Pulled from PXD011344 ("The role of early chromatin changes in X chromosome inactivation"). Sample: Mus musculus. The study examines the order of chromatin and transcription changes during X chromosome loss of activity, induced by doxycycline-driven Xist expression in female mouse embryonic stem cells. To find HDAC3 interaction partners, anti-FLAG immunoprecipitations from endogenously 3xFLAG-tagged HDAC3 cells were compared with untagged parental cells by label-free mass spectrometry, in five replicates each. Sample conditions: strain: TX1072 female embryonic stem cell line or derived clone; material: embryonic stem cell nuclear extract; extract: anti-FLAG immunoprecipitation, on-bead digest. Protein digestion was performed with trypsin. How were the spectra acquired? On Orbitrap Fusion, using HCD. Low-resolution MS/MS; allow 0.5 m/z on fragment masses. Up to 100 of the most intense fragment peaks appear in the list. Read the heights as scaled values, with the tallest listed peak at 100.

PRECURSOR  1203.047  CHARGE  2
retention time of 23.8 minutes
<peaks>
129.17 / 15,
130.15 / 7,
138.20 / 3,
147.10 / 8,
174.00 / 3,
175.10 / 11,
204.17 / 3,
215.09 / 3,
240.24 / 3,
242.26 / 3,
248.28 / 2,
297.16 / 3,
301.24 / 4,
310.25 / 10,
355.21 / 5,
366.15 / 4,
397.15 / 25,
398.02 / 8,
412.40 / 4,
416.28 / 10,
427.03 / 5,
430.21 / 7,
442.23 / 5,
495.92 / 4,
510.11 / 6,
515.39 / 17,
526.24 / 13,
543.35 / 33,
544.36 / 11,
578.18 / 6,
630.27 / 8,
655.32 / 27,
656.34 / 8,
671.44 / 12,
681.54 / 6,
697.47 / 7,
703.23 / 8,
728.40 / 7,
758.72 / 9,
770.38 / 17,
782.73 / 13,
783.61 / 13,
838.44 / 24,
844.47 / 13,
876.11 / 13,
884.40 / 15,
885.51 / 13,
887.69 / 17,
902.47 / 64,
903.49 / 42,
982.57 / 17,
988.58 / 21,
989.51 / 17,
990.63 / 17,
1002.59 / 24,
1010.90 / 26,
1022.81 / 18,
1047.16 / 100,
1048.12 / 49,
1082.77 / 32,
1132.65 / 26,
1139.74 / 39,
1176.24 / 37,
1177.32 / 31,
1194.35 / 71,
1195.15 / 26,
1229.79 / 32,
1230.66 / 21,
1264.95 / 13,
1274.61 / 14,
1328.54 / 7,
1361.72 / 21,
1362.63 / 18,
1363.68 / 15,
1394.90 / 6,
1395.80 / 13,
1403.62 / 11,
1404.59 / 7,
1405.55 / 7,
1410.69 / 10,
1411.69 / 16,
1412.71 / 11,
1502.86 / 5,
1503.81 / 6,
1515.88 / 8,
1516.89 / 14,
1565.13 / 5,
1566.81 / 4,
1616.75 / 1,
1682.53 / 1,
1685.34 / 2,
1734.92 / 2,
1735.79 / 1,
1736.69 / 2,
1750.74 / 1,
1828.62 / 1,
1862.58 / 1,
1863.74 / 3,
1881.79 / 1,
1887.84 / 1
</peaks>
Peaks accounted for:
147.10  y1 +K
310.25  y2 +Y
397.15  y3 +S
526.24  y4 +E
655.32  y5 +E
770.38  y6 +D
1274.61  y12
1403.62  y13 +E
988.58  y18++
1082.77  y20++ +MG
242.26  b2 +KL
430.21  b4 +MG
543.35  b5 +I
671.44  b6 +K
887.69  b8 +SE
1002.59  b9 +D
1750.74  b17
876.11  b17++
129.17  y1-H2O
355.21  b3-H2O
412.40  b4-H2O
515.39  a5
1194.35  p-H2O++
398.02  y3 isotope
544.36  b5 isotope
656.34  y5 isotope
1404.59  y13 isotope
What it could be: {"KLMGIKSEDEAGCSSVDEESYK": 0.99}
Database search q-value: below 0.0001; Order not fixed by the main ion series: K1-L2, M3-G4, S7-E8, A11-V16